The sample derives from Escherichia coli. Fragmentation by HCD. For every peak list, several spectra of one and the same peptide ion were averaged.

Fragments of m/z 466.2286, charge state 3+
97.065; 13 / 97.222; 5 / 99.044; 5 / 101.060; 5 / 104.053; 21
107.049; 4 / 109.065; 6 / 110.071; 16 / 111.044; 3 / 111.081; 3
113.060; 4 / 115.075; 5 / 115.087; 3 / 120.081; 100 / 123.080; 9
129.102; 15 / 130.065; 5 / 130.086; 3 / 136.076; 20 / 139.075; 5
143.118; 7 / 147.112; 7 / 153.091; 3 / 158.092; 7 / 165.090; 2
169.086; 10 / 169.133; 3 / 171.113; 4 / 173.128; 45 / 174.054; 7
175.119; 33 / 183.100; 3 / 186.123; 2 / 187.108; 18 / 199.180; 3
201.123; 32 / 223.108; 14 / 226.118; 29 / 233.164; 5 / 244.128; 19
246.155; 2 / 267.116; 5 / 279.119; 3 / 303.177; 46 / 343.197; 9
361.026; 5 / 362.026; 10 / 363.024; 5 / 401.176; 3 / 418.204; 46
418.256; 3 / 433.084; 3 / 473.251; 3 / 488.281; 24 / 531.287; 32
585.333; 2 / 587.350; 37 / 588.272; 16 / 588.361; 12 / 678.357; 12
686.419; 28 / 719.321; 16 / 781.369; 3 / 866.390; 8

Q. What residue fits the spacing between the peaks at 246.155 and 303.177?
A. The spacing of 57.022 matches glycine (G), whose residue mass is 57.021.

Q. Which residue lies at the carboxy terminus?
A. It is arginine (R).

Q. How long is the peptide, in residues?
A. Residues: 12.

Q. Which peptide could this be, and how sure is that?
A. KNVMDMFIDGAR
Conf.: very strong

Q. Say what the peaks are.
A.
  104.053 imm(M)
  120.081 imm(F)
  158.092 y1-NH3
  175.119 y1
  226.118 b2-NH3
  246.155 y2
  279.119 int(MF)
  303.177 y3
  401.176 y4-NH3
  418.204 y4
  473.251 b4
  531.287 y5
  588.272 b5
  678.357 y6
  719.321 b6
  866.390 b7

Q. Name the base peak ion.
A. At m/z 120.081: imm(F), corresponding to the immonium ion of phenylalanine.

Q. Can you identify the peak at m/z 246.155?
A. The ion observed at m/z 246.155 is y2. It represents the last 2 residues (AR), charge 1+.

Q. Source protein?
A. Inner membrane protein YjiG (yjiG, P0AEH8), residues 7 to 18.

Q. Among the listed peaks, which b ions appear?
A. b4, b5, b6 and b7.